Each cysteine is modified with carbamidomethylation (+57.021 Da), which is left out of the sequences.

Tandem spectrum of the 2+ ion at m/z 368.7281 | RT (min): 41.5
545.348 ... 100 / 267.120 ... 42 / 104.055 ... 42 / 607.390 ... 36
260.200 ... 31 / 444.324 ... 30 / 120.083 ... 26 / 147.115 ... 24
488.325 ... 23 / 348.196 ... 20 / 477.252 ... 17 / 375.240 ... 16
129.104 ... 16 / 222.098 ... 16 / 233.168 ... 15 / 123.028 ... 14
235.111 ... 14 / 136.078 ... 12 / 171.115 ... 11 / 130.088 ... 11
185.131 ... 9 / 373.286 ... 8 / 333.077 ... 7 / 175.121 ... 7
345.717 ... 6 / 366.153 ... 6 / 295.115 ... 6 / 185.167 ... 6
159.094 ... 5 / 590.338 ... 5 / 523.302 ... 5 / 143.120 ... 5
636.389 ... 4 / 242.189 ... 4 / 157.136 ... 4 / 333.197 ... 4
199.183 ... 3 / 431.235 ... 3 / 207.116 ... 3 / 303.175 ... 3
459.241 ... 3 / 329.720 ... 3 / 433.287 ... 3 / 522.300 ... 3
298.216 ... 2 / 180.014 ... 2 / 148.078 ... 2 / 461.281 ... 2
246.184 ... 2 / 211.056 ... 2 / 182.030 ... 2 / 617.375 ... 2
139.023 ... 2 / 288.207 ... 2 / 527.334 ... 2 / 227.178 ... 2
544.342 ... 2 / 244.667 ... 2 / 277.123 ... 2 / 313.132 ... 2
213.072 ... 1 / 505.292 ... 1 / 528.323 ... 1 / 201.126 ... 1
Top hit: FSGKAVK
ID confidence: weak, 40%
Could also be: AGYLALK at M+1 (very weak, 10%)
Measured neutral mass: 735.442 Da
Ion assignments (top candidate):
147.115: y1
246.184: y2
235.111: b2
590.338: b6
130.088: y1-NH3
207.116: a2
120.083: immonium F

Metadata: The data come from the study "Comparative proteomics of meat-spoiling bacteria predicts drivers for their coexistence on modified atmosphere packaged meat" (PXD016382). Sample conditions: material: bacterial cells; medium: meat simulation medium; time: exponential growth phase. The proteins underwent trypsin digestion. Acquisition details: instrument Q Exactive HF-X, fragmentation HCD.